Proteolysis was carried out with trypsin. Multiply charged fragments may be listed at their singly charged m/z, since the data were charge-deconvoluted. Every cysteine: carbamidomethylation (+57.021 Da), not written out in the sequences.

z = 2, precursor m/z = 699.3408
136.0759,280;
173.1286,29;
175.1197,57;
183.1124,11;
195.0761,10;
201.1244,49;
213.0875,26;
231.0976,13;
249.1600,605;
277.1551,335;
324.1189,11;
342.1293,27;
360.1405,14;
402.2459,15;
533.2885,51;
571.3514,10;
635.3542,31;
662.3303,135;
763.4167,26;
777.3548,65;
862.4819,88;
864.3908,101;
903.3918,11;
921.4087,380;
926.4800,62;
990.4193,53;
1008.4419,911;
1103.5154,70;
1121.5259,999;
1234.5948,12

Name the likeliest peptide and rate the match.
#1 YILSGSDEMNIR [0.99]

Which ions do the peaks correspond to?
175.1197 y1
402.2459 y3
533.2885 y4
662.3303 y5
777.3548 y6
864.3908 y7
921.4087 y8
1008.4419 y9
1121.5259 y10
277.1551 b2
903.3918 y8-H2O
1103.5154 y10-H2O
249.1600 a2
173.1286 int(LS-CO)
183.1124 int(LS-H2O)
201.1244 int(LS)
136.0759 Imm-Y

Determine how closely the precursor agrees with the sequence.
Since the calculated m/z is 699.3401, the error works out to +1.0 ppm.